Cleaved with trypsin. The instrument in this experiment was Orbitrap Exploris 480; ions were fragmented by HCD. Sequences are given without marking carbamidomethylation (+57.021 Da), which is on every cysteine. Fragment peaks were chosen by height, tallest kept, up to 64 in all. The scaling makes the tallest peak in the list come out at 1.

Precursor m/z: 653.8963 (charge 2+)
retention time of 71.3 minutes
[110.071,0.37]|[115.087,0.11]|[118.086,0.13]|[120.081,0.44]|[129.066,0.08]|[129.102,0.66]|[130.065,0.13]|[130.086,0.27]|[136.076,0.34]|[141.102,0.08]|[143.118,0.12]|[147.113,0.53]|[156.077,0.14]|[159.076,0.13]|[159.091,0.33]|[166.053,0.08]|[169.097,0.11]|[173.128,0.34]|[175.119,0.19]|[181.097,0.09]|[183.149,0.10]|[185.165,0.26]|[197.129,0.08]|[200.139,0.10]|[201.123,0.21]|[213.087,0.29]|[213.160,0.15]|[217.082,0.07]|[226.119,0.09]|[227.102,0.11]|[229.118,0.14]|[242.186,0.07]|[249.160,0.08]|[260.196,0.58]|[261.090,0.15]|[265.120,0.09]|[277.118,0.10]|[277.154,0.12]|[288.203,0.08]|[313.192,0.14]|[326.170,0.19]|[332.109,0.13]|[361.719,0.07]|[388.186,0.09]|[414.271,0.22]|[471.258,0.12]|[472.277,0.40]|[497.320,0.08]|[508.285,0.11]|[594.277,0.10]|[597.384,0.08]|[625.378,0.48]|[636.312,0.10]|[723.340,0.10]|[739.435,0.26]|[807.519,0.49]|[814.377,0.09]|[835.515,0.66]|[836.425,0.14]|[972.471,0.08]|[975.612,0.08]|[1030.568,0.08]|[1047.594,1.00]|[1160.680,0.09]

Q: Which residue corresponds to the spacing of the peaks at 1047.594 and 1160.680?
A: A residue mass of 113.084, that of leucine or isoleucine (L/I), matches the observed gap of 113.086.

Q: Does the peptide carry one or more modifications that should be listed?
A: None.

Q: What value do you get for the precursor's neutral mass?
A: The m/z less the proton mass (1.00728), all multiplied by 2, is 1305.778 Da.

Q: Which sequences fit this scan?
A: RLINQPLPDLK [99%]

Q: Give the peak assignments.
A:
y(1)-H2O	129.102
y(1)-NH3	130.086
y(1)	147.113
y(2)-H2O	242.186
y(2)	260.196
b(5)++	313.192
LPD internal	326.170
b(6)++	361.719
y(4)	472.277
b(4)	497.320
a(5)	597.384
b(5)	625.378
a(7)	807.519
b(7)	835.515
b(9)-NH3	1030.568
b(9)	1047.594
b(10)	1160.680

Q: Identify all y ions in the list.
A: y1, y2 and y4.

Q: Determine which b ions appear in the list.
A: b4, b5, b6, b7, b9 and b10.